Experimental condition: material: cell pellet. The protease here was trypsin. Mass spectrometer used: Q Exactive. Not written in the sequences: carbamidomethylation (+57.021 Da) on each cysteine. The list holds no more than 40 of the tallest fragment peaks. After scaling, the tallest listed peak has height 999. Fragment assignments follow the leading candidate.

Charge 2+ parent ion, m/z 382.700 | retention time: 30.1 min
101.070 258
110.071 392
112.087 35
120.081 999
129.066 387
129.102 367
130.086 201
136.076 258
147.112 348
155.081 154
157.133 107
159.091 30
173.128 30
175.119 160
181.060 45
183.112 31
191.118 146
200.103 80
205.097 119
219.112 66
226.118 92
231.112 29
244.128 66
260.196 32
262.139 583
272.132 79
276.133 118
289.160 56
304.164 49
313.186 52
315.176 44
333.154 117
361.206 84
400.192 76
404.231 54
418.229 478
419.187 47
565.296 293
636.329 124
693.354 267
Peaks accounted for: 147.112 [y1]; 262.139 [y2]; 361.206 [y3]; 418.229 [y4]; 565.296 [y5]; 636.329 [y6]; 693.354 [y7]; 129.066 [b2]; 200.103 [b3]; 129.102 [y1-H2O]; 130.086 [y1-NH3]; 244.128 [y2-H2O]; 101.070 [a2]; 191.118 [AF-CO internal]; 205.097 [FG internal]; 219.112 [AF internal]; 276.133 [GAF internal]; 304.164 [FGV internal]; 333.154 [GAFG internal]; 120.081 [immonium F]
Best hit: AGAFGVDK
Probability: 0.99
Elemental formula: C34H53N9O11 | Explained intensity: 74% | Cleavages seen: 7 of 7 | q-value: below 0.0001 | Protein: Flagellar hook protein FlgE (HMPREF9195_01563, A0AA87NRA0) | Precursor neutral mass: 763.385 Da